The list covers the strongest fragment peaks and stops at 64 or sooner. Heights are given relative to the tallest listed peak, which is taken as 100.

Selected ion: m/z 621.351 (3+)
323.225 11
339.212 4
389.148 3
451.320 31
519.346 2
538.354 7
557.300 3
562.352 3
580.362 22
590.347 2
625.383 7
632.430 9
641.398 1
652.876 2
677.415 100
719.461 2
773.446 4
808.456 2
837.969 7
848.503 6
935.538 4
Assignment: (+304.21)-TLLSESSSQSSK(+304.21), 99%
Modifications: a TMTpro tag on the N-terminus and a TMTpro tag on K12
Molecular formula: C66[13C]14H138N16[15N]4O29
Backbone bonds with an ion: 8 of 11
Protein's organism: Homo sapiens
Measured neutral mass: 1861.031 Da
Interpreted peaks: y1 at 451.32, b3 at 632.43, y3 at 625.38, y2 at 538.35, b5 at 848.50, b6 at 935.54, b2 at 519.35, b4 at 719.46

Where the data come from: Sampled organism(s): Homo sapiens. Experimental condition: run type: fraction series; extract: whole proteome (no phospho-enrichment); tmt channels: vehicle (DMSO) or ALK inhibitor (AL1), monoculture or coculture with fibroblasts, 4 replicates each; fraction: 16. The digesting enzyme was trypsin. MS used: Q Exactive.